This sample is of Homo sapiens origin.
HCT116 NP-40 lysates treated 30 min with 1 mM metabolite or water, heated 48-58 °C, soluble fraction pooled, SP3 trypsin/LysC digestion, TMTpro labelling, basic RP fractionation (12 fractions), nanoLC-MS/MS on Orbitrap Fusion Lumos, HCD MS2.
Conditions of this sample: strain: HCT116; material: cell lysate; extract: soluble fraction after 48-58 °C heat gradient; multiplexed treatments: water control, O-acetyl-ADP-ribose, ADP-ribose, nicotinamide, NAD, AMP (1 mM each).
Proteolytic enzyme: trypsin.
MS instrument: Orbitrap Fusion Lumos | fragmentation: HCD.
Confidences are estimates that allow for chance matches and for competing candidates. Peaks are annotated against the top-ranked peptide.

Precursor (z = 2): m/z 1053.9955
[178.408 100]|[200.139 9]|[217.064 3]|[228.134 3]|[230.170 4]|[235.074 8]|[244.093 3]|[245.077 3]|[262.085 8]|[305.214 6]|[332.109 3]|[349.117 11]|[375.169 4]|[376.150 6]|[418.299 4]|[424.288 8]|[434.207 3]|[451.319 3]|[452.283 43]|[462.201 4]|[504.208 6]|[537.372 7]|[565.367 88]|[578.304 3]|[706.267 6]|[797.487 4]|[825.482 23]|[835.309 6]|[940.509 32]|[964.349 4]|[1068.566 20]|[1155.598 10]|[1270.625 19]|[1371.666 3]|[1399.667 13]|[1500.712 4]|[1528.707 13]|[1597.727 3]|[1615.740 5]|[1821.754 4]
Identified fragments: b2 = 565.367; b1 = 452.283; b5 = 940.509; b4 = 825.482; b6 = 1068.566; b8 = 1270.625; b10 = 1528.707; b9 = 1399.667; SM[+15.9949]N internal = 349.117; b7 = 1155.598; NI-CO internal = 200.139; SM[+15.9949] internal = 235.074; a1 = 424.288; M[+15.9949]N internal = 262.085; a2 = 537.372; PYDQSD internal = 706.267; whole tag = 305.214; PYD internal = 376.150; PYDQ internal = 504.208; b11 = 1615.740; a4 = 797.487; SM[+15.9949]NI internal = 462.201; M[+15.9949]NI internal = 375.169; a10 = 1500.712; b11-H2O = 1597.727; SM[+15.9949]-H2O internal = 217.064; SDE internal = 332.109; DQ internal = 244.093; a9 = 1371.666; NI internal = 228.134; DE internal = 245.077
Sequences that fit:
* [+304.2071]-FLPYDQSDEESM[+15.9949]NIV, firm
Modified residues: a TMTpro tag on the N-terminus and oxidation on M12
Calculated monoisotopic mass: 2105.9788 Da
Intensity explained: 74%
Bond coverage: 10 of 14
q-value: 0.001
Measured neutral mass: 2105.976 Da
Residues whose order the peaks leave open: P3-Y4, M12-V15